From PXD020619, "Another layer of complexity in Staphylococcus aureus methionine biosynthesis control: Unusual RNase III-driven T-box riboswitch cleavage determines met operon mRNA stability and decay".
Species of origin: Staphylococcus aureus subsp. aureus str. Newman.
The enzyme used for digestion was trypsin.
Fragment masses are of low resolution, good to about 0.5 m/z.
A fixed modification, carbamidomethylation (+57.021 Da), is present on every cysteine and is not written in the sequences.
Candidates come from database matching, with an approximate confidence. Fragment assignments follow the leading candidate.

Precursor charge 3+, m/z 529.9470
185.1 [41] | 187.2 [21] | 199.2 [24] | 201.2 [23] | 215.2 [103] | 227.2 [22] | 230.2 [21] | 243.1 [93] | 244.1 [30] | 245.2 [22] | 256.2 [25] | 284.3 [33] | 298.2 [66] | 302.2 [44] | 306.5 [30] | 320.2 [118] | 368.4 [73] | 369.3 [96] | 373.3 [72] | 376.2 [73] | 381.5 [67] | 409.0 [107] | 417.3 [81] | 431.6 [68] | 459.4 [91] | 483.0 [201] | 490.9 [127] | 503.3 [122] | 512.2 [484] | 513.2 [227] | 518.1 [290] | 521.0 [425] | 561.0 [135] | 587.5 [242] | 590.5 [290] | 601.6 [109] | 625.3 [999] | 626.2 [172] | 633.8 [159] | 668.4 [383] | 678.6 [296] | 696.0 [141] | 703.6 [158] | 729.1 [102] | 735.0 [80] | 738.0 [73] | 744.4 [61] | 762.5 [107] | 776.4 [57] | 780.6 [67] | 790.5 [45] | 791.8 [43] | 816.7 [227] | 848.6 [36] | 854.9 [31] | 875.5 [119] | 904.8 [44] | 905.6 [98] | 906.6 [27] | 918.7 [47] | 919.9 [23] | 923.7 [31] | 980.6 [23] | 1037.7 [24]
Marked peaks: 256.2 (y2+) | 369.3 (y3+) | 738.0 (y13++) | 215.2 (b2+) | 590.5 (b5+) | 790.5 (b7+) | 503.3 (b9++) | 561.0 (b10++) | 490.9 (y9-H2O++) | 678.6 (y12-H2O++) | 187.2 (a2+) | 302.2 (a3+)
ID: ITDFLAEQSDVIAR[+10.0083] (moderate)